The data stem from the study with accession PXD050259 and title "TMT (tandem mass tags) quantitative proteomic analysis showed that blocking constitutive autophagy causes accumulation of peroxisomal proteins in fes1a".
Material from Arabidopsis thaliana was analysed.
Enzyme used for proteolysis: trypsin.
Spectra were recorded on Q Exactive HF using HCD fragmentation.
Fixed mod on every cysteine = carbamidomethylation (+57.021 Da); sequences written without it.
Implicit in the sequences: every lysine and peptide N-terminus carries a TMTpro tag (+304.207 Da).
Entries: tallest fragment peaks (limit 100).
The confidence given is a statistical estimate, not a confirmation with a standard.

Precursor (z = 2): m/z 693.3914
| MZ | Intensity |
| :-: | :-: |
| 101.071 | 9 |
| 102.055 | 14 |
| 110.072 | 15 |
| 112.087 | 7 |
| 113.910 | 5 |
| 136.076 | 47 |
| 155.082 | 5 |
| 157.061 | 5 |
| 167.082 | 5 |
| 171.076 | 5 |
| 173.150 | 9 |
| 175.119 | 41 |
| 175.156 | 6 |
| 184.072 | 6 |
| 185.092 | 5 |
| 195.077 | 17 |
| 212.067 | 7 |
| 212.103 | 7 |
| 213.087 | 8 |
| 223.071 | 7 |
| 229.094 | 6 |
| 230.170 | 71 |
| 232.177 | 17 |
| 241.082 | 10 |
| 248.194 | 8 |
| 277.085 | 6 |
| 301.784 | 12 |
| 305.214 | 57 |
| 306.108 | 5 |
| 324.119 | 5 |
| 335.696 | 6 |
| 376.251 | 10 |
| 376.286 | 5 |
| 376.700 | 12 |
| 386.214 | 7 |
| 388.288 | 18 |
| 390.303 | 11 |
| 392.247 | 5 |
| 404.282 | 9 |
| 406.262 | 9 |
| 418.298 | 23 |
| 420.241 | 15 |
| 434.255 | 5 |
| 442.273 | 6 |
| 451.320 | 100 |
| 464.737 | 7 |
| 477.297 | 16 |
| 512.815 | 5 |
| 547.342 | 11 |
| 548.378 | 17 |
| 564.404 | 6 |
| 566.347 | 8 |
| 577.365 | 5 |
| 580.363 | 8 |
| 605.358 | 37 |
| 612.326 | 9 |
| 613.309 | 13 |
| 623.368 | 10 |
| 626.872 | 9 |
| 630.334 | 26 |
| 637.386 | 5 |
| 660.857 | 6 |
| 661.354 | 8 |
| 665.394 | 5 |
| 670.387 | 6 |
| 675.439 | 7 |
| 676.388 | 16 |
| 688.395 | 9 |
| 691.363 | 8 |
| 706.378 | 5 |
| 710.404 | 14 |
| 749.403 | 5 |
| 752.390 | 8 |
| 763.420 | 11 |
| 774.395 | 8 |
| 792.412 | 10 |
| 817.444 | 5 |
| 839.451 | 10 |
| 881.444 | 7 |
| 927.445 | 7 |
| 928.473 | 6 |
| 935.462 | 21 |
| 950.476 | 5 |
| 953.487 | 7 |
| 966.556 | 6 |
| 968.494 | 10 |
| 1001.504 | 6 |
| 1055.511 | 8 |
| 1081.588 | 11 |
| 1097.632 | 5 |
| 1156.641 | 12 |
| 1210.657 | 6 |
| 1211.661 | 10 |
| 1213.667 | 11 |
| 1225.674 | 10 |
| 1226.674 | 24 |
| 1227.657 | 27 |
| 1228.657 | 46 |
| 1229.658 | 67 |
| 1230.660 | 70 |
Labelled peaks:
451.320 → y1 +K
566.347 → y2 +D
623.368 → y3 +G
710.404 → y4 +S
839.451 → y5 +E
968.494 → y6 +E
418.298 → b1 +L
547.342 → b2 +E
676.388 → b3 +E
763.420 → b4 +S
935.462 → b6 +GD
605.358 → y3-18
950.476 → y6-18
390.303 → a1
102.055 → imm. E
305.214 → cleaved tag
Peptide candidates:
- LEESGDK (99%)
Mods: only the fixed ones
Elemental formula: C47[13C]14H102N10[15N]4O21
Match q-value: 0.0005
Observed mass: 1384.768 Da